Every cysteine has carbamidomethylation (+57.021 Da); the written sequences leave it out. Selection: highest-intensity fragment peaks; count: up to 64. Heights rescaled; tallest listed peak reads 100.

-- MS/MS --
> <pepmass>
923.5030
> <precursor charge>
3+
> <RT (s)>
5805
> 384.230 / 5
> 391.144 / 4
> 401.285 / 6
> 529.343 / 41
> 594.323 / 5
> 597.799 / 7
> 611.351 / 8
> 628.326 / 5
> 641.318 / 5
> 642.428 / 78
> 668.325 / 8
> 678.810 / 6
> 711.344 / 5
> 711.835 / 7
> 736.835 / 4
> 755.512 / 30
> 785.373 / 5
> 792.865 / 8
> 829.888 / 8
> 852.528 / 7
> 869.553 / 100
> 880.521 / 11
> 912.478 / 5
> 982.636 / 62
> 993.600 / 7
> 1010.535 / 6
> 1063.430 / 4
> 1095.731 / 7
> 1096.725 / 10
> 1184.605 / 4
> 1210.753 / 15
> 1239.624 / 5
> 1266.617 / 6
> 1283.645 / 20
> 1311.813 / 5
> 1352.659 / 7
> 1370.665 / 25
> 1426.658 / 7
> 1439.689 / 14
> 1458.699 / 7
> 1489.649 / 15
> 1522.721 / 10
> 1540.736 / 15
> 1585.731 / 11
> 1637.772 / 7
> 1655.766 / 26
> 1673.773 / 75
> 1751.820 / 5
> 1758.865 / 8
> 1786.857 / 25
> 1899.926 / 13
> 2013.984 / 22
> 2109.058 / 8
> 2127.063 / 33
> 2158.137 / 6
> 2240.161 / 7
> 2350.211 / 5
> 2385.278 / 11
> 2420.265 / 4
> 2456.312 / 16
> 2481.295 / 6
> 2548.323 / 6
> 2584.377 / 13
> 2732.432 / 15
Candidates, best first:
1. LAQANIYHVDSASSTDILNLIQLLR (prob. 99%)
PTMs: none
Formula: C122H202N34O39
Calculated mass: 2767.4868 Da
Bond coverage: 17 of 24
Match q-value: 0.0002
Neutral mass: 2767.487 Da
Explained peaks:
- 384.230: b4+
- 391.144: SSTD internal
- 401.285: y3+
- 529.343: y4+
- 594.323: b6-NH3+
- 597.799: b11-H2O++
- 611.351: b6+
- 642.428: y5+
- 755.512: y6+
- 852.528: y7-NH3+
- 869.553: y7+
- 982.636: y8+
- 1010.535: b9+
- 1095.731: y9+
- 1184.605: b22++
- 1210.753: y10+
- 1266.617: b12-NH3+
- 1283.645: b12+
- 1311.813: y11+
- 1352.659: b13-H2O+
- 1370.665: b13+
- 1439.689: b14-H2O+
- 1540.736: b15-H2O+
- 1655.766: b16-H2O+
- 1673.773: b16+
- 1758.865: a17+
- 1786.857: b17+
- 1899.926: b18+
- 2013.984: b19+
- 2109.058: b20-H2O+
- 2127.063: b20+
- 2158.137: y19+
- 2240.161: b21+
- 2350.211: b22-H2O+
- 2385.278: y21+
- 2456.312: y22+
- 2481.295: b23+
- 2584.377: y23+

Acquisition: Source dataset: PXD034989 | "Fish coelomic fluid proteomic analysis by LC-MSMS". The protease used was trypsin. Data were collected on timsTOF Pro.